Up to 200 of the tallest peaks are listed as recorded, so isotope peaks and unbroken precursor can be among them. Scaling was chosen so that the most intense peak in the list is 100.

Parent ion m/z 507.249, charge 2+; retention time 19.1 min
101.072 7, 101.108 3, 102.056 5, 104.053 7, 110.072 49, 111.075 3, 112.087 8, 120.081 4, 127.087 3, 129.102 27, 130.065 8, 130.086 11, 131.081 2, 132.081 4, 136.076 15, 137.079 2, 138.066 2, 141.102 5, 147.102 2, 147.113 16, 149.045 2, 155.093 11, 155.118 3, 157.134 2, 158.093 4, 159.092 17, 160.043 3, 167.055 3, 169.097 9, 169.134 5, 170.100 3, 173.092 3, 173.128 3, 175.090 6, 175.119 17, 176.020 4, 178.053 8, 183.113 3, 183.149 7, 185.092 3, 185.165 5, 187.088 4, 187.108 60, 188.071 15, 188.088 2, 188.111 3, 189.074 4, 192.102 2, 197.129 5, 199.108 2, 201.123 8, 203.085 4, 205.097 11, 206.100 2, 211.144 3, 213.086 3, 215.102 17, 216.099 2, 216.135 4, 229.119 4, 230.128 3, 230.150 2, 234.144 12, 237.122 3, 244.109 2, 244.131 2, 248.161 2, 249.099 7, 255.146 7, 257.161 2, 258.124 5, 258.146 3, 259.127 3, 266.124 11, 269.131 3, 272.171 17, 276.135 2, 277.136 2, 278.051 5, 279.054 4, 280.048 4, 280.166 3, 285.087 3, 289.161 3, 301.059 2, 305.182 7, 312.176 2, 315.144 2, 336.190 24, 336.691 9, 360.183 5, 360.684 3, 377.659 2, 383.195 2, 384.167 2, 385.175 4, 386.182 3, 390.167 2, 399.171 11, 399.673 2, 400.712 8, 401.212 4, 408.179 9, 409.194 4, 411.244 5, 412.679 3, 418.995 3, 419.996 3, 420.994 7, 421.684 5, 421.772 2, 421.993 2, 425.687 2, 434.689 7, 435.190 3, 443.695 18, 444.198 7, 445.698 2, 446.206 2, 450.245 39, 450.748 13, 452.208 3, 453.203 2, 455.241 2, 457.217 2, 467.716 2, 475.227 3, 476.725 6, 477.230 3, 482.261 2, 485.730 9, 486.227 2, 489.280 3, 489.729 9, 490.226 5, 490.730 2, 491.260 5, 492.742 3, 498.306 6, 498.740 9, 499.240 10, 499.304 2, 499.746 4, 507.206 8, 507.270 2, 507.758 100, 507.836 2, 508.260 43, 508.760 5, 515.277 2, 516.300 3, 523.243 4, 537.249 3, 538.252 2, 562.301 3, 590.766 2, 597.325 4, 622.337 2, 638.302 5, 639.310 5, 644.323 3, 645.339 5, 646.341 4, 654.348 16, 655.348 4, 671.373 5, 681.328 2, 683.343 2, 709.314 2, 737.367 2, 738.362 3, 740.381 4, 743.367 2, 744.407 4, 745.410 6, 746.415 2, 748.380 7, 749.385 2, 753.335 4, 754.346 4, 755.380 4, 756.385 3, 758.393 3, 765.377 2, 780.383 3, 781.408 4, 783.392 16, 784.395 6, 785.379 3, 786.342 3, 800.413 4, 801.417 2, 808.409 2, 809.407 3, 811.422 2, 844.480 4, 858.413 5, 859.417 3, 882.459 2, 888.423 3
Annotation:
101.072: Q immonium
101.108: K immonium
110.072: H immonium
111.075: H immonium 13C
129.102: y1-H2O
130.086: y1-NH3
147.113: y1
159.092: W immonium
216.135: y2-H2O
234.144: y2
249.099: b2-NH3
266.124: b2
305.182: y3
425.687: b7-NH3^2
452.208: b3
491.260: y4
498.740: p-NH3^2
499.240: p-NH3^2 13C
499.746: p-NH3^2 13C2
523.243: b4
562.301: y5
681.328: a5
709.314: b5
748.380: y6
749.385: y6 13C
First choice: HQWAWASK - highly likely
Calculated mass: 1012.4879 Da
Share of listed intensity explained: 18%
Bond coverage: 6 of 7
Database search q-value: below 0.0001

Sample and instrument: Sample: Chlamydomonas reinhardtii. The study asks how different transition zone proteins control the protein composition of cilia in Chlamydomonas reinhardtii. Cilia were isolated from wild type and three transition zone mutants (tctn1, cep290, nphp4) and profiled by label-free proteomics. Conditions of this sample: strain: 21gr (CC-1690, mt+); genotype: wild type; material: cilia. The proteins had been digested by trypsin. These are HCD spectra acquired on Q Exactive HF.